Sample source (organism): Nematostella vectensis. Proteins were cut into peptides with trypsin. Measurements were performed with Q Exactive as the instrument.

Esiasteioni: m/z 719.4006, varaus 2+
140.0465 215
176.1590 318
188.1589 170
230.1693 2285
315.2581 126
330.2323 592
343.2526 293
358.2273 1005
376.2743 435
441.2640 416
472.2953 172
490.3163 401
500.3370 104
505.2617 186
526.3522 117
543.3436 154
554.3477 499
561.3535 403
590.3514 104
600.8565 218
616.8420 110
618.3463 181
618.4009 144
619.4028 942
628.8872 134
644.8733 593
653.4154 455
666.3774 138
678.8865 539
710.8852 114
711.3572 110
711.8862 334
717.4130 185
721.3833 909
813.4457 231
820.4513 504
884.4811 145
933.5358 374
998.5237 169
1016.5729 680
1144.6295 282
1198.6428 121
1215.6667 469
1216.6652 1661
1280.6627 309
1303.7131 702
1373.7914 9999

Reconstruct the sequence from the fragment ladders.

The precursor sits at m/z 719.4006 with charge 2+, so the neutral mass is 1436.787 Da.

y ladder, read from the C-terminal end, beginning with water plus a proton (19.018):
y1 376.2743: +357.2565 = K(+229.16)
y2 490.3163: +114.0420 = N
y3 561.3535: +71.0372 = A
y4 721.3833: +160.0298 = C(+57.02)
y5 820.4513: +99.0680 = V
y6 933.5358: +113.0845 = L/I
Whole peptide (MH+) minus the last y ion: 504.26 = a mass that would fit M(+15.99) + Q, after taking off the terminal +229.16

We read the b series from the N-terminus, starting from a proton (1.007):
b1 358.2273: +357.2200 = Q with the terminal +229.16
b2 505.2617: +147.0344 = M(+15.99)
b3 618.3463: +113.0846 = L/I
b4 717.4130: +99.0667 = V

Assigned peptide [TMT6plex]-QM[Oxidation]LVC[Carbamidomethyl]ANK[TMT6plex], theoretical mass 1436.789 Da. These steps cannot tell L from I.

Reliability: confident, 99%
Peak annotations:
m/z 230.1693: whole tag
m/z 330.2323: a1
m/z 358.2273: b1
m/z 376.2743: y1
m/z 441.2640: b2-CH4SO
m/z 490.3163: y2
m/z 505.2617: b2
m/z 543.3436: y3-H2O
m/z 554.3477: b3-CH4SO
m/z 561.3535: y3
m/z 590.3514: a3
m/z 618.3463: b3
m/z 653.4154: b4-CH4SO
m/z 710.8852: p-NH3++
m/z 717.4130: b4
m/z 721.3833: y4
m/z 813.4457: b5-CH4SO
m/z 820.4513: y5
m/z 884.4811: b6-CH4SO
m/z 933.5358: y6
m/z 998.5237: b7-CH4SO
m/z 1016.5729: y7-CH4SO